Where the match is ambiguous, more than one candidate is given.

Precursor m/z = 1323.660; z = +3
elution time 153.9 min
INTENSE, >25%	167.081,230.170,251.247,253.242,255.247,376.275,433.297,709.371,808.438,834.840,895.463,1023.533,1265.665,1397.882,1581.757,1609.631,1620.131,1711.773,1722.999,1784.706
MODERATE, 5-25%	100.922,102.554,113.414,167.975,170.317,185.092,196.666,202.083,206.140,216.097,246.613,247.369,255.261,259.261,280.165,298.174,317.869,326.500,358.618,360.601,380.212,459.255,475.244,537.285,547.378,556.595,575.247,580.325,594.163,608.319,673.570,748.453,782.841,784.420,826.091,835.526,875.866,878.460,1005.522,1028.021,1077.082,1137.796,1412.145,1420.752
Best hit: [TMT6plex]-YSGATVSQPSLVISNAGNSDESFYVC[Carbamidomethyl]SATNSIGK[TMT6plex], probable, 90%
Calculated mass: 3967.9515 Da
Bond coverage: 9 of 33
Source protein: Hemicentin (MGAL_10B047027, A0A8B6FU41)
Location: 1194-1227
Organism: Mytilus galloprovincialis
Observed mass: 3967.958 Da
Fragment matches:
| m/z | ion |
|---|---|
| 216.097 | internal SGA |
| 230.170 | tag ion |
| 280.165 | internal PSL-H2O |
| 298.174 | internal PSL |
| 376.275 | y1+ |
| 433.297 | y2+ |
| 537.285 | b3+ |
| 580.325 | a4+ |
| 608.319 | b4+ |
| 709.371 | b5+ |
| 808.438 | b6+ |
| 895.463 | b7+ |
| 1005.522 | b8-H2O+ |
| 1023.533 | b8+ |
| 1265.665 | y10+ |

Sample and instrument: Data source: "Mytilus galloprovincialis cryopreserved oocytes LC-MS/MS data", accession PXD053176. The sample was obtained from Mytilus galloprovincialis. Experimental condition: material: oocytes; multiplexed conditions: seawater control, DMSO 1.5 M, ethylene glycol 1.5 M, each cryoprotectant with flash freezing or monitored slow freezing; fraction: 6. Protease for the digest: trypsin. Instrument for these spectra: LTQ Orbitrap Elite.